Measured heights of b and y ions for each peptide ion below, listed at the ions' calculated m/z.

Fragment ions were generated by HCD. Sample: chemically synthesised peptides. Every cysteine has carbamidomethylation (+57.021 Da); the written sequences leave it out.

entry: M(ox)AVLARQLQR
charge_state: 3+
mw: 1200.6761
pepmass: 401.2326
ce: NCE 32
x: [442.7749,492.3091,527.8276,386.2328,175.1190,544.3202,219.0798,303.1775,416.2616,350.7143,318.1482]
height: [100,63,47,42,41,11,7,7,7,6,4]
ann: ["y7(2+)","y8(2+)","y9(2+)","y6(2+)","y1","y4","b2","y2","y3","y5(2+)","b3"]

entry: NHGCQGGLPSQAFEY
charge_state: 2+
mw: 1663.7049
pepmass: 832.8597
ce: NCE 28
x: [824.3468,604.2673,841.3727,1207.5272,711.2628,568.7487,1136.4901,311.1237,1354.5957,458.1922,597.2198,677.8015,1008.4316,182.0812,252.1091,742.3228,461.2034,469.1612,654.2413,921.3995,412.6770,504.7194,529.2293,657.2878,309.1306,954.4567]
height: [100,52,25,18,10,9,9,8,8,7,7,6,6,5,5,4,3,3,3,3,2,2,2,2,1,1]
ann: ["b8","b12(2+)","y7","b12","b7","b11(2+)","b11","y2","b13","y3","b5","b13(2+)","b10","y1","b2","b14(2+)","b9(2+)","b4","b6","b9","b8(2+)","b10(2+)","y4","y5","b3","y8"]

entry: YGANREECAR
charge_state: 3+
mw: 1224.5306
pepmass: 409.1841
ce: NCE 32
x: [531.7409,503.2302,175.1190,406.1867,467.7116,535.2293,664.2719,221.0921,246.1561]
height: [100,16,4,4,4,4,4,3,1]
ann: ["y9(2+)","y8(2+)","y1","y3","y7(2+)","y4","y5","b2","y2"]

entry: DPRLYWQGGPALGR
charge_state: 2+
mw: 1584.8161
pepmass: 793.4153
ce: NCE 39
x: [735.9019,941.4952,175.1190,627.3573,1104.5585,1217.6426,755.4158,232.1404,570.3358,687.3755,345.2245,959.4734]
height: [100,12,11,9,9,9,8,3,3,3,2,2]
ann: ["y13(2+)","y9","y1","y7","y10","y11","y8","y2","y6","y12(2+)","y3","b7"]

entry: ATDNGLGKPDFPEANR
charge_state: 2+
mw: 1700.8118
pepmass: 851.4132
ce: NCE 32
x: [945.4424,733.3628,1130.5588,586.2944,707.8573,360.1990,1073.5375,459.1834,1300.6644,757.3839,765.3708,650.8359,175.1190,473.2249,572.2675]
height: [100,36,26,13,11,10,8,7,7,6,6,5,4,3,3]
ann: ["y8","y6","y10","y5","y13(2+)","y3","y9","b5","y12","b8","y14(2+)","y12(2+)","y1","y8(2+)","b6"]

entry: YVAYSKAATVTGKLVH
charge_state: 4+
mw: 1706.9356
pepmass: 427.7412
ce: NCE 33
x: [156.0768,654.3933,553.3456,255.1452,327.7003,562.8430,606.3589,263.1390,368.2292,498.7955,482.6086,753.4617,458.9295,854.5094,687.8906,996.5837,427.7584,925.5466,723.4092,277.1765,334.1761,463.2769,496.3242,377.2345,404.5751,248.6657]
height: [100,42,27,23,21,21,16,15,14,11,10,10,9,9,8,8,7,7,6,5,5,5,5,4,4,2]
ann: ["y1","y6","y5","y2","y6(2+)","y11(2+)","y12(2+)","b2","y3","y10(2+)","y14(3+)","y7","y13(3+)","y8","y13(2+)","y10","y8(2+)","y9","y14(2+)","y5(2+)","b3","y9(2+)","y4","y7(2+)","y12(3+)","y4(2+)"]

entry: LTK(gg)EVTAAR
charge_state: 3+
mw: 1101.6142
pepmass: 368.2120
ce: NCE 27
x: [418.2408,317.1932,246.1561,517.3093,646.3519,175.1190,586.3195,215.1390,209.6241,444.7485,495.2724,685.3879,343.1976,457.2769,159.1002,293.6634,429.2400]
height: [100,56,19,19,19,14,10,9,6,6,6,4,3,3,2,2,2]
ann: ["y4","y3","y2","y5","y6","y1","b4","b2","y4(2+)","y7(2+)","y8(2+)","b5","b5(2+)","b3","y3(2+)","b4(2+)","b7(2+)"]

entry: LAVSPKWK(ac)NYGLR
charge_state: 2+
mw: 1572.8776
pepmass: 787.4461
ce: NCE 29
x: [602.3353,645.8513,1203.6633,978.5156,1290.6953,695.3855,185.1284,730.9041,792.4363,284.1969,553.8089,1106.6106,371.2289,175.1190,622.3307,345.2245,1389.7638]
height: [100,70,67,38,30,27,26,22,19,14,13,12,11,10,10,3,3]
ann: ["y9(2+)","y10(2+)","y9","y7","y10","y11(2+)","b2","y12(2+)","y6","b3","y8(2+)","y8","b4","y1","y5","y3","y11"]

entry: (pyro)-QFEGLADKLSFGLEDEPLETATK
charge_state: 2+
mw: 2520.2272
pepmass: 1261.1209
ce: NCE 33
x: [445.1718,759.4247,558.2559,420.2453,985.4989,248.1605,1536.7428,1302.6423,888.4673,889.4645,319.1976,549.2878,629.2930,259.1077,1132.5369,147.1128,1003.4942,1072.5310,1449.7108,388.1503,1649.8269,1762.8170,662.3719,1518.7474,1633.7744,744.3199,1219.5994,1245.6208,946.9780,982.4966,1067.5493,872.4149,1276.6208,1892.9487,1963.9858,1389.7048,1777.9219]
height: [100,69,60,49,38,36,32,29,28,28,27,26,24,21,20,15,15,15,15,14,14,10,9,8,8,6,6,5,4,4,4,3,3,3,3,2,2]
ann: ["b4","y7","b5","y4","b9","y2","y14","y12","y8","y16(2+)","y3","y5","b6","b2","y10","y1","y9","b10","y13","b3","y15","b16","y6","b14","b15","b7","b11","y11","y17(2+)","y18(2+)","y20(2+)","b8","b12","y17","y18","b13","y16"]

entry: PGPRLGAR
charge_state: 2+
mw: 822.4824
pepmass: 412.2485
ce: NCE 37
x: [175.1190,416.2616,155.0815,303.1775,649.3780,363.7221,335.2114,408.2354,578.3409,726.4370,246.1561]
height: [100,49,36,26,21,20,15,8,7,5,3]
ann: ["y1","y4","b2","y3","b7","y7(2+)","y6(2+)","b4","b6","y7","y2"]

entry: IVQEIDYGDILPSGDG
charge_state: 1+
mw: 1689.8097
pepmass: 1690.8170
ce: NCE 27
x: [1146.5677,1033.4836,432.1725,1259.6519,861.4352,583.3450,698.3719,470.2609,545.2566,918.4567,830.3890,993.4524,341.2183,1108.4794]
height: [100,83,48,45,37,28,27,26,22,13,10,8,6,4]
ann: ["b10","b9","y5","b11","b7","b5","b6","b4","y6","b8","y9","y10","b3","y11"]

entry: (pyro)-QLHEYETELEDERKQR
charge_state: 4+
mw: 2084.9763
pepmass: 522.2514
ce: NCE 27
x: [537.2885,601.8098,480.7465,652.3337,358.7117,654.2882,783.3308,416.2252,491.2249,358.5281,442.6929,435.2249,392.1690,884.3785,1013.4211,362.1823,294.1904,175.1190,401.5423,716.8550]
height: [100,52,50,40,27,24,19,13,13,12,8,7,5,5,5,4,3,2,1,1]
ann: ["y8(2+)","y9(2+)","y7(2+)","y10(2+)","y5(2+)","b5","b6","y6(2+)","b4","y8(3+)","b7(2+)","y10(3+)","b6(2+)","b7","b8","b3","y4(2+)","y1","y9(3+)","y11(2+)"]

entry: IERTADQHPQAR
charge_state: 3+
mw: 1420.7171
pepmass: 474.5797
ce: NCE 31
x: [471.2674,686.3468,814.4053,236.1373,476.2358,368.6961,304.6668,951.4643,374.2146,175.1190,608.3263,654.8238,246.1561,590.3025,399.2350,407.7063,512.2520,588.7914]
height: [100,51,40,24,11,10,7,7,5,4,4,3,2,2,1,1,1,1]
ann: ["y4","b6","b7","y4(2+)","b8(2+)","y6(2+)","y5(2+)","b8","y3","y1","y5","y11(2+)","y2","y10(2+)","b3","b7(2+)","y9(2+)","b10(2+)"]

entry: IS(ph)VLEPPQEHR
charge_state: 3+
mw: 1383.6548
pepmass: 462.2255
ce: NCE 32
x: [763.3846,382.1959,666.3318,333.6695,569.2791,312.1779,892.4272,175.1190,441.2205,281.0897,380.1581,1005.5112,493.2422,622.2848]
height: [100,95,43,19,16,15,15,14,13,4,4,3,2,1]
ann: ["y6","y6(2+)","y5","y5(2+)","y4","y2","y7","y1","y3","b2","b3","y8","b4","b5"]